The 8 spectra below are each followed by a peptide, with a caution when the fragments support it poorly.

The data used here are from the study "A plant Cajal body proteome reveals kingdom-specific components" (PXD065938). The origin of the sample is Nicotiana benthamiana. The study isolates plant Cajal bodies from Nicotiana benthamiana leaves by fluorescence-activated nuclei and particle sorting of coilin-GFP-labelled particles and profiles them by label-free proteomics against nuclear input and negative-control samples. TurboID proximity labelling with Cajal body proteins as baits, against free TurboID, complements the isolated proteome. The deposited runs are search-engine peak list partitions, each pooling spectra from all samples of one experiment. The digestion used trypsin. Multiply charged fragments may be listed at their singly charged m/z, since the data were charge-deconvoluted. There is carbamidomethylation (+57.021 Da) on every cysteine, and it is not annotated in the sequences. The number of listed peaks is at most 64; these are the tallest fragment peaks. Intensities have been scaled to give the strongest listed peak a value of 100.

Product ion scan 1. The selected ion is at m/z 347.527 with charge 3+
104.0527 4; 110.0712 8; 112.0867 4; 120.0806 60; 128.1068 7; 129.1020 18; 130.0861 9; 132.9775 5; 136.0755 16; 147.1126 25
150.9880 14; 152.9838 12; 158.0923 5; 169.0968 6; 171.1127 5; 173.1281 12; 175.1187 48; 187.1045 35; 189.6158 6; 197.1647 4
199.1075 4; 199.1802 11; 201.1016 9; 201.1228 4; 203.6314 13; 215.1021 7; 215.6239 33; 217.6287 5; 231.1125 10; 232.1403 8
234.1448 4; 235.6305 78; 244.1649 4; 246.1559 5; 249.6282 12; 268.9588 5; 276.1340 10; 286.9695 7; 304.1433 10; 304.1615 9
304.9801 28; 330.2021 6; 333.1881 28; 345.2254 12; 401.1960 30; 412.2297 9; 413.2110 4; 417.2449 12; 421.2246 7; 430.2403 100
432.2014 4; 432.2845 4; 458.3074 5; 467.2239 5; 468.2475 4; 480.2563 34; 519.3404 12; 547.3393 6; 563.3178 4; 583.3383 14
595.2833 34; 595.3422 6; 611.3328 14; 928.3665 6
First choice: M[+15.9949]RPPLPTGR
Conf.: very high, 99%
Fragment ions: 104.0527: imm M | 112.0867: imm R-NH3 | 158.0923: y_1-NH3 | 175.1187: y_1 | 201.1016: b_3²⁺ | 215.6239: y_4²⁺ | 232.1403: y_2 | 249.6282: b_4²⁺ | 304.1433: b_2 | 333.1881: y_3 | 401.1960: b_3 | 412.2297: y_4-H2O | 413.2110: y_4-NH3 | 430.2403: y_4 | 563.3178: internal PPLPTG | 583.3383: a_5 | 611.3328: b_5

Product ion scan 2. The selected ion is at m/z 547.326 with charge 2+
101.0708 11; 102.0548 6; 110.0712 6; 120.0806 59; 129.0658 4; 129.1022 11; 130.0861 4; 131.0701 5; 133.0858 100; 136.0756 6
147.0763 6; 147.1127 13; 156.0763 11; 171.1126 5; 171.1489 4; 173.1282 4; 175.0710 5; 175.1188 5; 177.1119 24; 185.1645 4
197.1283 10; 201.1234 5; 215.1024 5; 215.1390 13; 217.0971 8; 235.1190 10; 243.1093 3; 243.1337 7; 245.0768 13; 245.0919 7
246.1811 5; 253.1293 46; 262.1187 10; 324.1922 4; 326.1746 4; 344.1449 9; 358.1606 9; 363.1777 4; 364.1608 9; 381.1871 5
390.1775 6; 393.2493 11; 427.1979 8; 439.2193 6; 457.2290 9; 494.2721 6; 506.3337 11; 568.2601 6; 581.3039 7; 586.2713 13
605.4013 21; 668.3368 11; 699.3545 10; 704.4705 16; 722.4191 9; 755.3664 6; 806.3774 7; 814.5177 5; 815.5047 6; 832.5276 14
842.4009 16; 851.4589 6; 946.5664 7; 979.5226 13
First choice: FNQVVIFVK
Conf.: very high, 99%
Fragment ions: 101.0708: imm Q | 120.0806: imm F | 129.1022: y_1-H2O | 130.0861: y_1-NH3 | 147.1127: y_1 | 245.0919: b_2-NH3 | 246.1811: y_2 | 262.1187: b_2 | 390.1775: b_3 | 393.2493: y_3 | 506.3337: y_4 | 605.4013: y_5 | 704.4705: y_6 | 815.5047: y_7-NH3 | 832.5276: y_7 | 946.5664: y_8

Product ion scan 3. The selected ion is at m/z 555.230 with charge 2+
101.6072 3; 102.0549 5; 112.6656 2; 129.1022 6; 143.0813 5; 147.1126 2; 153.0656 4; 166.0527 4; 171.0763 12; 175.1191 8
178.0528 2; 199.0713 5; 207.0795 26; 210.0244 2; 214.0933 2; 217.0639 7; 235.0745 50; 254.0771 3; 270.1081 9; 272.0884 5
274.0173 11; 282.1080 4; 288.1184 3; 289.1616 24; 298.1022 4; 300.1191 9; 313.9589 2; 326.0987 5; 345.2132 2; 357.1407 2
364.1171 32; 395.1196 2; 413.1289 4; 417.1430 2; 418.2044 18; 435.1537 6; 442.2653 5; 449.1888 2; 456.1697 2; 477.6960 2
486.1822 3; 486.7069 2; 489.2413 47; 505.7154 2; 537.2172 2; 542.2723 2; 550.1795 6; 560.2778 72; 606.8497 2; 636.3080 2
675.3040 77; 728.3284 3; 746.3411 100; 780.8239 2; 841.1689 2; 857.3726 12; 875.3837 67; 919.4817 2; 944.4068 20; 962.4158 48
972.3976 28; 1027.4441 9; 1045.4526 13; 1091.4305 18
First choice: M[+15.9949]SEADAAENR
Conf.: moderate, 75%
Fragment ions: 102.0549: imm E | 143.0813: internal AA | 171.0763: b_2-CH4SO | 175.1191: y_1 | 207.0795: a_2 | 217.0639: b_2-H2O | 235.0745: b_2 | 270.1081: internal SEA-H2O | 288.1184: internal SEA | 289.1616: y_2 | 300.1191: b_3-CH4SO | 364.1171: b_3 | 417.1430: b_4-H2O | 418.2044: y_3 | 435.1537: b_4 | 486.1822: b_5-CH4SO | 489.2413: y_4 | 542.2723: y_5-H2O | 550.1795: b_5 | 560.2778: y_5 | 675.3040: y_6 | 728.3284: y_7-H2O | 746.3411: y_7 | 857.3726: y_8-H2O | 875.3837: y_8 | 944.4068: y_9-H2O | 962.4158: y_9

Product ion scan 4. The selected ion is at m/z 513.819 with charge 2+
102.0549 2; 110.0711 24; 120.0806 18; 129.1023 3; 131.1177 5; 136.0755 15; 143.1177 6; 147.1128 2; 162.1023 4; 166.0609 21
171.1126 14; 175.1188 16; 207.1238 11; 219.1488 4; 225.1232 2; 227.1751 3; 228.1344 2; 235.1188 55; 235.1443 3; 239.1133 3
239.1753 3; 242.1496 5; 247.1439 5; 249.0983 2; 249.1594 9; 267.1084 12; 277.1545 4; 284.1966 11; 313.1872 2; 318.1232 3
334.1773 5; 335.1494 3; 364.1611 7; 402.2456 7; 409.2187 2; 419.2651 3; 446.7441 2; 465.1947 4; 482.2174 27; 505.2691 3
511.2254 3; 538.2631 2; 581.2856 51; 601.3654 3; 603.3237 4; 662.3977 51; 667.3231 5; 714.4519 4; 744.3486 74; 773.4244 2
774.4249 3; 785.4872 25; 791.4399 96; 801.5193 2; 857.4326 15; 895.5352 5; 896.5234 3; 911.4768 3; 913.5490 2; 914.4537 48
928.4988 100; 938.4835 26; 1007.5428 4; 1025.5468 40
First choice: IQALELLAR
Conf.: moderate, 70%
Fragment ions: 102.0549: imm E | 175.1188: y_1 | 225.1232: b_2-NH3 | 242.1496: b_2 | 313.1872: b_3 | 601.3654: y_5 | 714.4519: y_6 | 785.4872: y_7 | 895.5352: y_8-H2O | 896.5234: y_8-NH3 | 913.5490: y_8

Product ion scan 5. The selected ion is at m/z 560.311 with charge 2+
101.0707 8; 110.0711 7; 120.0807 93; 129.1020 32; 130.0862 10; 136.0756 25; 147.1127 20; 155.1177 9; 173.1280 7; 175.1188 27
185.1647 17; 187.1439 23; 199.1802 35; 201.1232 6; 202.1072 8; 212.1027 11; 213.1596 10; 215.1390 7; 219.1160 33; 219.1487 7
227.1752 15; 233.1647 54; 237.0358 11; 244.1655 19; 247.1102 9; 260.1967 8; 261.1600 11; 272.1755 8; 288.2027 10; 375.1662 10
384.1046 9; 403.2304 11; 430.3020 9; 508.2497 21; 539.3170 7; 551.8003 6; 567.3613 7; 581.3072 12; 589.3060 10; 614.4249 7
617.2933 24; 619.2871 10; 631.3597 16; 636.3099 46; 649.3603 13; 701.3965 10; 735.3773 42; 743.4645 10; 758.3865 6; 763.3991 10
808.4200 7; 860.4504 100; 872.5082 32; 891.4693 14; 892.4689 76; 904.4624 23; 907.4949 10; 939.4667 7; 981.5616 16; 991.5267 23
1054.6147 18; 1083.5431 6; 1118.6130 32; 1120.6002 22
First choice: M[+15.9949]VEEAIGLLK with an M+1 precursor
Conf.: high, 90%
Fragment ions: 129.1020: y_1-H2O | 130.0862: y_1-NH3 | 147.1127: y_1 | 219.1160: a_2 | 247.1102: b_2 | 260.1967: y_2 | 430.3020: y_4 | 614.4249: y_6 | 743.4645: y_7 | 872.5082: y_8 | 1118.6130: precursor

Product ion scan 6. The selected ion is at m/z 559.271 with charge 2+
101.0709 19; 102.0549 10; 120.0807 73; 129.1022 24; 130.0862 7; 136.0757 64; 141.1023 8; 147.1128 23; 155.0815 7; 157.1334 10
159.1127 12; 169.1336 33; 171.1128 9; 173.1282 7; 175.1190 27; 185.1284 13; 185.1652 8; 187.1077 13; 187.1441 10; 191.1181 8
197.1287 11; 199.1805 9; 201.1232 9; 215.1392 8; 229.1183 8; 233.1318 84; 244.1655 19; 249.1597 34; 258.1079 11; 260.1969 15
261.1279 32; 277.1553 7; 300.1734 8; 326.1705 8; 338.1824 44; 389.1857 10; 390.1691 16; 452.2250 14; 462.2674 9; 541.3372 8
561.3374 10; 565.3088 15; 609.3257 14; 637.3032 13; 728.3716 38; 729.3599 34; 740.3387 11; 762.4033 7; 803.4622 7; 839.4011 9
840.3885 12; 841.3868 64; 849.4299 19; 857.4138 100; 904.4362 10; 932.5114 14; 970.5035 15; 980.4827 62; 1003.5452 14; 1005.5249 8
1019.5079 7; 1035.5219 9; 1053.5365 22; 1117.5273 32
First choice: M[+15.9949]LQ[+0.9840]YINYR
Conf.: very high, 99%
Fragment ions: 136.0757: imm Y | 175.1190: y_1 | 197.1287: b_2-CH4SO | 233.1318: a_2 | 261.1279: b_2 | 326.1705: b_3-CH4SO | 338.1824: y_2 | 390.1691: b_3 | 452.2250: y_3 | 565.3088: y_4 | 728.3716: y_5 | 840.3885: y_6-NH3 | 857.4138: y_6 | 970.5035: y_7 | 1117.5273: precursor

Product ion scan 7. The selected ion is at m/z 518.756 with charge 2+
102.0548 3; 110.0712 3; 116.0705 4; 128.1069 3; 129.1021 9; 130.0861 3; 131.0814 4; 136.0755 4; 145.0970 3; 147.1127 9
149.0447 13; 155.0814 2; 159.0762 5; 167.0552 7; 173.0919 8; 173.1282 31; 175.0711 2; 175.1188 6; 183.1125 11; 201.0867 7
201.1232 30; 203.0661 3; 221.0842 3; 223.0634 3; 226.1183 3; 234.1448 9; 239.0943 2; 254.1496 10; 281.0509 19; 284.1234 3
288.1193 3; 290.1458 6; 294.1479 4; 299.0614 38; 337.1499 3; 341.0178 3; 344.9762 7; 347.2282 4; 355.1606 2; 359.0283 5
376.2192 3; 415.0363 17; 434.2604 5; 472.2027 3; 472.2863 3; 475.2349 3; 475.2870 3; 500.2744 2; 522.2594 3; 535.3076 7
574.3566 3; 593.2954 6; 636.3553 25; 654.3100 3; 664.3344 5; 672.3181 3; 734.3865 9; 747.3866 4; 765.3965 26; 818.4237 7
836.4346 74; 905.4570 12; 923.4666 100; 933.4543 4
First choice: EAATAALDM[+15.9949]K
Conf.: moderate, 65%
Fragment ions: 102.0548: a_1 | 129.1021: y_1-H2O | 130.0861: y_1-NH3 | 147.1127: y_1 | 173.0919: a_2 | 201.0867: b_2 | 294.1479: y_2 | 355.1606: b_4-H2O | 522.2594: y_4 | 593.2954: y_5 | 664.3344: y_6

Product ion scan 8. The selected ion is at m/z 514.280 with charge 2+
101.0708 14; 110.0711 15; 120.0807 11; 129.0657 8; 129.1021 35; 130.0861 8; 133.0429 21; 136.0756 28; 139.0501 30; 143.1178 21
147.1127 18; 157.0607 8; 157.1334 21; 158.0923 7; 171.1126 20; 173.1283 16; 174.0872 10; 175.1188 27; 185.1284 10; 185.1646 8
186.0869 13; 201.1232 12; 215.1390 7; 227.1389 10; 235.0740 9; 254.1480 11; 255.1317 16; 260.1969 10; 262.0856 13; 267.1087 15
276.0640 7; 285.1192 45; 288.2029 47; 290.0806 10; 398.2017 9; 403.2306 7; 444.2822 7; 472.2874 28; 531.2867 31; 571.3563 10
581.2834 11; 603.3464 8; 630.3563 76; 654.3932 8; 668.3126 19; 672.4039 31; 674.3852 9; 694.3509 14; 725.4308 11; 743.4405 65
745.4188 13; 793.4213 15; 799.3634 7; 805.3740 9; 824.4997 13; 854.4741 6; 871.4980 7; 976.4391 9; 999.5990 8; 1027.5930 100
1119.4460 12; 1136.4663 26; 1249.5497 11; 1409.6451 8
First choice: [+42.0106]-GGQIVQDIR
Conf.: high, 85%
Fragment ions: 101.0708: imm Q | 129.0657: a_2 | 139.0501: b_2-H2O | 157.0607: b_2 | 158.0923: y_1-NH3 | 175.1188: y_1 | 267.1087: b_3-H2O | 285.1192: b_3 | 288.2029: y_2 | 398.2017: b_4 | 403.2306: y_3 | 531.2867: y_4 | 630.3563: y_5 | 725.4308: y_6-H2O | 743.4405: y_6 | 854.4741: y_7-NH3 | 871.4980: y_7